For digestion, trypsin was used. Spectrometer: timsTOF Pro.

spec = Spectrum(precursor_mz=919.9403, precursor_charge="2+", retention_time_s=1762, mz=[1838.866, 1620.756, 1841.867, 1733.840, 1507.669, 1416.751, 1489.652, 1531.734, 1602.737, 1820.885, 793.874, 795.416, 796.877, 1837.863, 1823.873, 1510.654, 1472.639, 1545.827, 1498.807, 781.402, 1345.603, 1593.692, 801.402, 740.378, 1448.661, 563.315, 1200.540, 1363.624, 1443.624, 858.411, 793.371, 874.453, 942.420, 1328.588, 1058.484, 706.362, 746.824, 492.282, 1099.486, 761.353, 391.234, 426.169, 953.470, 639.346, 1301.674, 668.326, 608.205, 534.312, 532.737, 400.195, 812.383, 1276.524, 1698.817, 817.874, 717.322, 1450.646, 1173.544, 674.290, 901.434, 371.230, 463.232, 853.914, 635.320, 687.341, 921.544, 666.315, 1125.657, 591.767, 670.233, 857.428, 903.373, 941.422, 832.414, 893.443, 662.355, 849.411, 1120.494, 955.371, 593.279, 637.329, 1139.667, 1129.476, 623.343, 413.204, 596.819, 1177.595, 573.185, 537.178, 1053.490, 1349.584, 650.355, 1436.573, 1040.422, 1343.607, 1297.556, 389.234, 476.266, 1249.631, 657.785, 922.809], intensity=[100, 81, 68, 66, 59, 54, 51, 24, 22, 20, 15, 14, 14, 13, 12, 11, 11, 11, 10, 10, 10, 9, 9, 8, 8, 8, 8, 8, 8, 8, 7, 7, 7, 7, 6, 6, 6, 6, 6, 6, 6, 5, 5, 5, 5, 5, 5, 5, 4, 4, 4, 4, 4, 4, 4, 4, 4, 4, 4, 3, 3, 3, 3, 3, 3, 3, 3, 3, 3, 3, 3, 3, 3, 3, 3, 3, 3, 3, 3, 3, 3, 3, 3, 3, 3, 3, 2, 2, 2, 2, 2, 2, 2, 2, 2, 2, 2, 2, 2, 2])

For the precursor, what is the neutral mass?
It comes to 1837.866 Da, via (m/z − 1.00728) × 2.

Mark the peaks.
[(371.23, "y4-H2O"), (389.23, "y4"), (391.23, "b3"), (476.27, "y5"), (492.28, "b4"), (563.32, "b5"), (591.77, "b11-H2O(2+)"), (639.35, "y6"), (650.36, "b6"), (740.38, "y7"), (781.40, "b7"), (858.41, "b16-H2O(2+)"), (941.42, "b8"), (1058.48, "y10"), (1099.49, "b10"), (1200.54, "b11"), (1345.60, "b12-H2O"), (1363.62, "b12"), (1448.66, "y14"), (1450.65, "b13"), (1489.65, "b14-H2O"), (1507.67, "b14"), (1602.74, "b15-H2O"), (1620.76, "b15"), (1733.84, "b16"), (1838.87, "precursor")]

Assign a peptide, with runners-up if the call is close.
KYVTASMC(+57.02)GTTYSGLLS
ID confidence: high

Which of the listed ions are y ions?
y4, y5, y6, y7, y10 and y14.

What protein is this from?
Cortactin-binding protein 2 (AM588_10001853, A0A0W8CQL9), residues 739 to 755; the same sequence is also encoded elsewhere (other genes: 3).